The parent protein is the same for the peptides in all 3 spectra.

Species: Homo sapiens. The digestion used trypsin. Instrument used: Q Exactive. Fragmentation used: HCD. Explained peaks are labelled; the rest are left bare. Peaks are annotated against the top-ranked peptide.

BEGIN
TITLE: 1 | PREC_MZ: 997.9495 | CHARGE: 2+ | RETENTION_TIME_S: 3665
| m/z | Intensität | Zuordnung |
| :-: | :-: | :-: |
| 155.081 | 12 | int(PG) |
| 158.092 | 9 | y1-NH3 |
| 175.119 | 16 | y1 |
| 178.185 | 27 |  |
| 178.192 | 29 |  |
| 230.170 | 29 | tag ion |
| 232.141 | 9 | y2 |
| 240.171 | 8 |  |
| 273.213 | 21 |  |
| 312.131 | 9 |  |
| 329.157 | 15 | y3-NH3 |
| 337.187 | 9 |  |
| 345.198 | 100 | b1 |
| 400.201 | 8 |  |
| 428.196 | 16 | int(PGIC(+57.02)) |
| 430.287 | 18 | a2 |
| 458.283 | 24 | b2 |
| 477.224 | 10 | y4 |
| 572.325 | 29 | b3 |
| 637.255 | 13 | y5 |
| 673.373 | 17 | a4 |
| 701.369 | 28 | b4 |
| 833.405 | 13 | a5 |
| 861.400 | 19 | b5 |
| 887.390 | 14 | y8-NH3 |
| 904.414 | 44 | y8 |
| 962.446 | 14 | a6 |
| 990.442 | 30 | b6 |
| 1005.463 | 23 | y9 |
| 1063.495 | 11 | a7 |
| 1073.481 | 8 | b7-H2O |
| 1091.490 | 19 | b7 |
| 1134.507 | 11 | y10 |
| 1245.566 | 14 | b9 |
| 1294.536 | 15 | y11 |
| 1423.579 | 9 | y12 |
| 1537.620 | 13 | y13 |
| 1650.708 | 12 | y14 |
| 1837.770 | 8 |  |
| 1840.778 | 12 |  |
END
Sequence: (+229.16)-DINEC(+57.02)ETPGIC(+57.02)MNGR
Estimated probability: 0.99

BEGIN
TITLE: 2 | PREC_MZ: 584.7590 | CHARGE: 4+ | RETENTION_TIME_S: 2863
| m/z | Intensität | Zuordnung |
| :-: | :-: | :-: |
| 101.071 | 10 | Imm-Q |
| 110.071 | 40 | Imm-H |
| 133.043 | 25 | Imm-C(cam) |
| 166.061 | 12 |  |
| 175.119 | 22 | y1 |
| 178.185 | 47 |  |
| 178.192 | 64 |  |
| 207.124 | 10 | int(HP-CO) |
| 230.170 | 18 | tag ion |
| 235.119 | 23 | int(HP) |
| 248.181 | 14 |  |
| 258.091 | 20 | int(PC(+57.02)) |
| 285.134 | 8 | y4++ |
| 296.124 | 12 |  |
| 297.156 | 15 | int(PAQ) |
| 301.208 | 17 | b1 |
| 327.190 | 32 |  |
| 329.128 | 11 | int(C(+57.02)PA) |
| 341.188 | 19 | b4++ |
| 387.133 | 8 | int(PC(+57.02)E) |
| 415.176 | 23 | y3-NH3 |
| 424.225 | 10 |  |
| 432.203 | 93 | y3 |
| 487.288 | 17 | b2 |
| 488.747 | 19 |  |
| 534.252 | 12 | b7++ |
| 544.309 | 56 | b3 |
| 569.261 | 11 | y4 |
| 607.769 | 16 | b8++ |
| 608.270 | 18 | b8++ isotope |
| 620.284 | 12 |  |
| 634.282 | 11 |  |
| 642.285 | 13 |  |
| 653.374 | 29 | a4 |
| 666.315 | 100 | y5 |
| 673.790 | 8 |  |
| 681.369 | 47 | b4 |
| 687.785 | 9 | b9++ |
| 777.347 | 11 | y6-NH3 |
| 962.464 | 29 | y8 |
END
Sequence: (+229.16)-AWGHPC(+57.02)EM(+15.99)C(+57.02)PAQPHPC(+57.02)R
Estimated probability: 0.99

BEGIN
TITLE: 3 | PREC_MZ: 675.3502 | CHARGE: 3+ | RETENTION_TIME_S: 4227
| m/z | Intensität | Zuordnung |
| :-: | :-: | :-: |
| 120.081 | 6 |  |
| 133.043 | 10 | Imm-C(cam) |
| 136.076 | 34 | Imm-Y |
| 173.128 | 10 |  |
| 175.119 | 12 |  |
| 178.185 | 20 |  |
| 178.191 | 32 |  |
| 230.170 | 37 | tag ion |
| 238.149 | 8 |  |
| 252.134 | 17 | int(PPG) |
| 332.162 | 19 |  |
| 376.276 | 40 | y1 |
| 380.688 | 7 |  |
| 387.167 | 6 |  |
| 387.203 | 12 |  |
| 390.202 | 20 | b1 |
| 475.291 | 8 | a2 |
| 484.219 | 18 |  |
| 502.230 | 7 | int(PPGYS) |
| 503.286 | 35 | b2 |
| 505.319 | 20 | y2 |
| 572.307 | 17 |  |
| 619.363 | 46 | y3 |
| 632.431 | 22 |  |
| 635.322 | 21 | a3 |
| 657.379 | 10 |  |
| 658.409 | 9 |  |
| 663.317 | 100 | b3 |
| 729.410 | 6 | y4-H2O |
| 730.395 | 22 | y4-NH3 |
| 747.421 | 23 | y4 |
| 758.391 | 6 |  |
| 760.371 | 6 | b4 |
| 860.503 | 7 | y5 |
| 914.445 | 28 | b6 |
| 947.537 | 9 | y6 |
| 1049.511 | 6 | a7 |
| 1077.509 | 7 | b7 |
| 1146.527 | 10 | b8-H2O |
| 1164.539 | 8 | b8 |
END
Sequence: (+229.16)-C(+57.02)IC(+57.02)PPGYSLQNEK(+229.16)
Estimated probability: 0.99

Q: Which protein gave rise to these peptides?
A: Fibrillin-1 (FBN1, P35555).